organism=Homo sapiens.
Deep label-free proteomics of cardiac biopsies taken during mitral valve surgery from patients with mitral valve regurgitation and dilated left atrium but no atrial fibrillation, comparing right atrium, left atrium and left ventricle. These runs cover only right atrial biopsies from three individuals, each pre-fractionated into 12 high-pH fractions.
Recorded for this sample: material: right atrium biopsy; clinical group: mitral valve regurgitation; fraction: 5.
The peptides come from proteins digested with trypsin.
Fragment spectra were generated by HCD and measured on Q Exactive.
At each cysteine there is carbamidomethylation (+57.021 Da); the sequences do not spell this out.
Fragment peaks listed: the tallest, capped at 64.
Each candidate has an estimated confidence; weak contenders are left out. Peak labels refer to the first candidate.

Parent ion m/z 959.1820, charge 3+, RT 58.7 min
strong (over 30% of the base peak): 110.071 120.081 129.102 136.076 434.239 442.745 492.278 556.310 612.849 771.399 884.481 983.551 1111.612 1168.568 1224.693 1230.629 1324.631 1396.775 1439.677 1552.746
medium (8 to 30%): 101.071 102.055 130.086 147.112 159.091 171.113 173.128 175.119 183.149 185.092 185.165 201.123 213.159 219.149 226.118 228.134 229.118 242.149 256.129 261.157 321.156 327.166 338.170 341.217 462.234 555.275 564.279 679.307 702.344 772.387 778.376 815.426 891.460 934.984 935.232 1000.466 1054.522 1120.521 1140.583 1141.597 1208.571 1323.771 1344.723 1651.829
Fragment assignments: 147.112 -> y1+ +K, 564.279 -> y4+ +CEK, 679.307 -> y5+ +D, 778.376 -> y6+ +V, 891.460 -> y7+ +L, 1054.522 -> y8+ +Y, 1168.568 -> y9+ +N, 1439.677 -> y12+ +DGV, 1651.829 -> y14+ +VI, 171.113 -> b2+ +IG, 771.399 -> b7+, 884.481 -> b8+ +L, 442.745 -> b8++, 983.551 -> b9+ +V, 492.278 -> b9++, 1111.612 -> b10+ +Q, 556.310 -> b10++, 1224.693 -> b11+ +I, 612.849 -> b11++, 1323.771 -> b12+ +V, 129.102 -> y1-H2O+, 130.086 -> y1-NH3+, 185.165 -> LV-CO internal, 201.123 -> EV-CO internal, 213.159 -> LV internal, 228.134 -> VQ internal, 229.118 -> EV internal, 242.149 -> QI internal, 341.217 -> LVQ internal, 101.071 -> immonium Q, 102.055 -> immonium E, 136.076 -> immonium Y
Proposed peptide: IGRSEVELVQIVIDGVNYLVDCEKK
How sure: 0.99
PTMs: only the fixed ones
Calculated monoisotopic mass: 2874.5161 Da
Precursor mass error: +2.8 ppm
Cleavages seen: 15 of 24
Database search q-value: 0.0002
Source protein: Creatine kinase S-type, mitochondrial (CKMT2, P17540)
Residues whose order the peaks leave open: I1-G2, R3-E7, D14-V16, C22-K24